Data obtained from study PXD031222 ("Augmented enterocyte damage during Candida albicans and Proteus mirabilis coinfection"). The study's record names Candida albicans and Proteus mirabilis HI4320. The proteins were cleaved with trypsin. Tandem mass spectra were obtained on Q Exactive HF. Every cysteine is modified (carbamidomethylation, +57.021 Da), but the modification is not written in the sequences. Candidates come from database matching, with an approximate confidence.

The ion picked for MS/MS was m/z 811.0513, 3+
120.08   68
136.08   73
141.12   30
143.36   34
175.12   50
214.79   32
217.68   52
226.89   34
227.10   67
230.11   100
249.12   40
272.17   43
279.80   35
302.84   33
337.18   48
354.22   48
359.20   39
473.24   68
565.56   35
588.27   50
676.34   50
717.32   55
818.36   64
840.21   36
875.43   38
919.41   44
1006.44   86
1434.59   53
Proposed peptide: EFNPNGIILSGGPESTTEDNSPR
Certainty: strong, 90%
Modifications: none
Formula: C102H159N29O40
Calculated mass: 2430.1299 Da
Bonds covered: 9 of 22
Species: Proteus mirabilis
Precursor neutral mass: 2430.132 Da
Fragment ions:
  120.08 immonium F
  175.12 y1
  227.10 int(PE)
  249.12 a2
  272.17 y2
  359.20 y3
  473.24 y4
  588.27 y5
  717.32 y6
  818.36 y7
  919.41 y8
  1006.44 y9